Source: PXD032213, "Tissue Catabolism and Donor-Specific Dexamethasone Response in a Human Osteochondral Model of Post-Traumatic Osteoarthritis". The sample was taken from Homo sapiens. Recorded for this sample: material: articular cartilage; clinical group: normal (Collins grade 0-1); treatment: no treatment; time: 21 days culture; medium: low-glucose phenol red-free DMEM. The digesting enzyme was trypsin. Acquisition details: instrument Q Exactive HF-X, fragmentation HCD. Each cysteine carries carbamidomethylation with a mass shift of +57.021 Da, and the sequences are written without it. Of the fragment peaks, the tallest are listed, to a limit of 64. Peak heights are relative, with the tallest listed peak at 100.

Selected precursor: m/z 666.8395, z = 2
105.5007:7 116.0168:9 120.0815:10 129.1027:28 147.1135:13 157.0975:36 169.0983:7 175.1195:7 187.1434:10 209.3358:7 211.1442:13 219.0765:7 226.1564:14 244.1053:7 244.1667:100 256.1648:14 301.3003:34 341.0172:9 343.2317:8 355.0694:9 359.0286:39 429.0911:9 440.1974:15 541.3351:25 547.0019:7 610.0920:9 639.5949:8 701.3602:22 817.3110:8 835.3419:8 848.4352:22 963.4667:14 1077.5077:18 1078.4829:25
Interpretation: VGVNDFCPTVPK, probability 99%
PTMs: only the fixed ones | Chemical formula: C59H93N15O18S | Calculated monoisotopic mass: 1331.6544 Da | Explained intensity: 56% | Backbone bonds with an ion: 9 of 11 | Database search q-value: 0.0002 | Protein's organism: Homo sapiens | Observed mass: 1331.664 Da
Fragment ions: 120.0815 imm. F; 129.1027 a2; 147.1135 y1; 157.0975 b2; 226.1564 y2-H2O; 244.1667 y2; 256.1648 b3; 343.2317 y3; 541.3351 y5; 701.3602 y6; 848.4352 y7; 963.4667 y8; 1077.5077 y9